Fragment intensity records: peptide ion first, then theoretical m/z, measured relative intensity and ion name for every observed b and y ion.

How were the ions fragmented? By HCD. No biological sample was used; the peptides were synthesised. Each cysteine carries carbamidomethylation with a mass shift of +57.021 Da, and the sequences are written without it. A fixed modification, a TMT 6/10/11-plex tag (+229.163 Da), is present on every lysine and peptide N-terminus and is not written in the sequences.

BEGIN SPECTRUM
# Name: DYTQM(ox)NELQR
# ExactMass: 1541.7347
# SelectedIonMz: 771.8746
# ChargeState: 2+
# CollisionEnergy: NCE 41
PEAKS
peak 175.119 98 (y1)
peak 303.178 13 (y2)
peak 345.197 100 (b1)
peak 416.262 44 (y3)
peak 467.724 4 (y7²⁺)
peak 508.260 43 (b2)
peak 518.248 2 (y8²⁺)
peak 545.304 8 (y4)
peak 609.308 55 (b3)
peak 659.347 22 (y5)
peak 737.367 59 (b4)
peak 884.402 5 (b5)
peak 934.441 25 (y7)
peak 1035.489 17 (y8)
peak 1127.488 4 (b7)
END SPECTRUM

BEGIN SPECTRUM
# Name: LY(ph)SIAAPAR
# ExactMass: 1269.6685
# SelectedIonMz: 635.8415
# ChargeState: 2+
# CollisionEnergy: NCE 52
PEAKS
peak 175.119 100 (y1)
peak 246.156 5 (y2)
peak 343.209 27 (y3)
peak 343.254 37 (b1)
peak 414.246 14 (y4)
peak 485.283 9 (y5)
peak 586.284 31 (b2)
peak 598.367 6 (y6)
peak 673.316 38 (b3)
peak 786.400 16 (b4)
peak 857.437 6 (b5)
END SPECTRUM

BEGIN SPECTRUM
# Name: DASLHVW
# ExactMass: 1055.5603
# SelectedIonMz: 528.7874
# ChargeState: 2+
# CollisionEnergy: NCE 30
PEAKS
peak 205.097 5 (y1)
peak 304.166 9 (y2)
peak 345.197 2 (b1)
peak 377.208 100 (b5²⁺)
peak 426.742 32 (b6²⁺)
peak 441.224 2 (y3)
peak 503.266 2 (b3)
peak 616.350 25 (b4)
peak 753.409 9 (b5)
END SPECTRUM

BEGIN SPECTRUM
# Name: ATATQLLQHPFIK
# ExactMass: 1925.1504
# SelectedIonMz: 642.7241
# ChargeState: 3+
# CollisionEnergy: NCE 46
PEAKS
peak 301.207 17 (b1)
peak 376.276 55 (y1)
peak 402.255 25 (b2)
peak 473.292 37 (b3)
peak 489.360 39 (y2)
peak 574.340 40 (b4)
peak 636.428 22 (y3)
peak 702.398 100 (b5)
peak 733.481 35 (y4)
peak 815.482 36 (b6)
peak 928.567 10 (b7)
peak 1056.625 2 (b8)
END SPECTRUM

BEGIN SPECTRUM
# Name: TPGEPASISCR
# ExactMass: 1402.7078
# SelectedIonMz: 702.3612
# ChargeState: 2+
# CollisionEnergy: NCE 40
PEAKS
peak 175.119 30 (y1)
peak 331.218 100 (b1)
peak 335.150 7 (y2)
peak 395.697 3 (y7²⁺)
peak 422.182 11 (y3)
peak 485.292 6 (b3)
peak 535.266 6 (y4)
peak 537.256 3 (y10²⁺)
peak 614.335 45 (b4)
peak 622.298 9 (y5)
peak 711.387 2 (b5)
peak 782.425 7 (b6)
peak 790.388 72 (y7)
peak 869.457 12 (b7)
peak 919.430 3 (y8)
peak 976.452 10 (y9)
peak 1069.573 1 (b9)
peak 1073.504 69 (y10)
END SPECTRUM

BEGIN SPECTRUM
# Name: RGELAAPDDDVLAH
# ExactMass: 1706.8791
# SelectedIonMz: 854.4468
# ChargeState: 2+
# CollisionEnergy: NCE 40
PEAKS
peak 156.077 100 (y1)
peak 227.114 29 (y2)
peak 340.198 5 (y3)
peak 386.271 8 (b1)
peak 462.777 2 (b7²⁺)
peak 520.290 11 (b8²⁺)
peak 572.335 7 (b3)
peak 577.804 12 (b9²⁺)
peak 635.317 65 (b10²⁺)
peak 684.852 3 (b11²⁺)
peak 756.457 11 (b5)
peak 827.494 14 (b6)
peak 1039.573 11 (b8)
peak 1154.600 12 (b9)
peak 1269.627 28 (b10)
peak 1368.696 2 (b11)
END SPECTRUM

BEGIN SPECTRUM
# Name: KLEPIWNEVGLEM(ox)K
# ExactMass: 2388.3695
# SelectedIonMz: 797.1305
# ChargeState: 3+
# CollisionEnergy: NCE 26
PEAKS
peak 294.218 1 (b1²⁺)
peak 326.681 4 (y3²⁺)
peak 350.760 2 (b2²⁺)
peak 376.276 13 (y1)
peak 383.223 4 (y4²⁺)
peak 411.733 6 (y5²⁺)
peak 415.281 35 (b3²⁺)
peak 461.267 14 (y6²⁺)
peak 463.807 4 (b4²⁺)
peak 520.349 36 (b5²⁺)
peak 523.311 20 (y2)
peak 525.789 2 (y7²⁺)
peak 582.810 3 (y8²⁺)
peak 587.428 1 (b1)
peak 613.389 30 (b6²⁺)
peak 652.354 27 (y3)
peak 670.411 28 (b7²⁺)
peak 675.850 6 (y9²⁺)
peak 700.512 1 (b2)
peak 734.932 100 (b8²⁺)
peak 765.438 10 (y4)
peak 780.918 6 (y11²⁺)
peak 784.466 95 (b9²⁺)
peak 812.977 35 (b10²⁺)
peak 822.459 53 (y5)
peak 829.555 9 (b3)
peak 869.519 24 (b11²⁺)
peak 921.528 14 (y6)
peak 934.040 16 (b12²⁺)
peak 1007.558 3 (b13²⁺)
peak 1039.692 6 (b5)
peak 1050.570 5 (y7)
peak 1164.613 6 (y8)
peak 1225.771 3 (b6)
peak 1339.814 1 (b7)
peak 1350.693 4 (y9)
peak 1468.856 3 (b8)
peak 1560.829 3 (y11)
peak 1567.925 2 (b9)
END SPECTRUM

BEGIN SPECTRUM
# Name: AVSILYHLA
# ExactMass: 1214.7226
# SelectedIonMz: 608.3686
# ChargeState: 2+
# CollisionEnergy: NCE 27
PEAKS
peak 203.139 2 (y2)
peak 340.198 14 (y3)
peak 503.261 4 (y4)
peak 507.303 100 (b7²⁺)
peak 563.845 61 (b8²⁺)
peak 600.392 5 (b4)
peak 713.476 17 (b5)
peak 876.539 38 (b6)
peak 1013.598 2 (b7)
END SPECTRUM

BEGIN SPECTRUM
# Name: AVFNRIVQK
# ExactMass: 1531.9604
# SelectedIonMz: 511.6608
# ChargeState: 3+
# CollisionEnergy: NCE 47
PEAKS
peak 301.207 78 (b1)
peak 302.205 8 (y3²⁺)
peak 376.276 54 (y1)
peak 400.276 100 (b2)
peak 409.248 20 (b5²⁺)
peak 436.798 2 (y5²⁺)
peak 465.790 2 (b6²⁺)
peak 493.819 2 (y6²⁺)
peak 504.334 40 (y2)
peak 515.324 4 (b7²⁺)
peak 547.344 33 (b3)
peak 567.353 3 (y7²⁺)
peak 603.403 28 (y3)
peak 616.887 2 (y8²⁺)
peak 661.387 17 (b4)
peak 716.487 8 (y4)
peak 817.488 1 (b5)
END SPECTRUM

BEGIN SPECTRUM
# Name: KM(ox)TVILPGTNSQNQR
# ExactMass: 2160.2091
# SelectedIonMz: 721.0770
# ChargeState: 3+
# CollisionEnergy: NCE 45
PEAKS
peak 175.119 44 (y1)
peak 294.218 21 (b1²⁺)
peak 303.178 10 (y2)
peak 367.735 8 (b2²⁺)
peak 417.220 9 (y3)
peak 418.259 31 (b3²⁺)
peak 467.793 31 (b4²⁺)
peak 501.242 3 (y9²⁺)
peak 524.335 12 (b5²⁺)
peak 545.279 9 (y4)
peak 580.878 8 (b6²⁺)
peak 587.428 17 (b1)
peak 632.311 19 (y5)
peak 746.354 13 (y6)
peak 835.511 4 (b3)
peak 847.402 10 (y7)
peak 904.423 32 (y8)
peak 934.580 4 (b4)
peak 1001.476 100 (y9)
peak 1114.560 17 (y10)
peak 1227.644 12 (y11)
peak 1326.712 18 (y12)
peak 1427.760 4 (y13)
END SPECTRUM

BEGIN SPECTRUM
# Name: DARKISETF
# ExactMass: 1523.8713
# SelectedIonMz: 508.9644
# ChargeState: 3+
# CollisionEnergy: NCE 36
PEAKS
peak 166.086 18 (y1)
peak 267.134 10 (y2)
peak 286.671 3 (b3²⁺)
peak 345.197 59 (b1)
peak 416.234 3 (b2)
peak 590.848 100 (y8²⁺)
peak 629.880 5 (b7²⁺)
END SPECTRUM

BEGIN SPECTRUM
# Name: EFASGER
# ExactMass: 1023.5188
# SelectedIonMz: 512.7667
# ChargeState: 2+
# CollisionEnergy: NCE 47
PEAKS
peak 175.119 100 (y1)
peak 359.213 55 (b1)
peak 361.183 6 (y3)
peak 448.215 8 (y4)
peak 506.281 62 (b2)
peak 519.252 11 (y5)
peak 577.318 35 (b3)
peak 664.350 22 (b4)
peak 666.321 26 (y6)
peak 721.372 17 (b5)
END SPECTRUM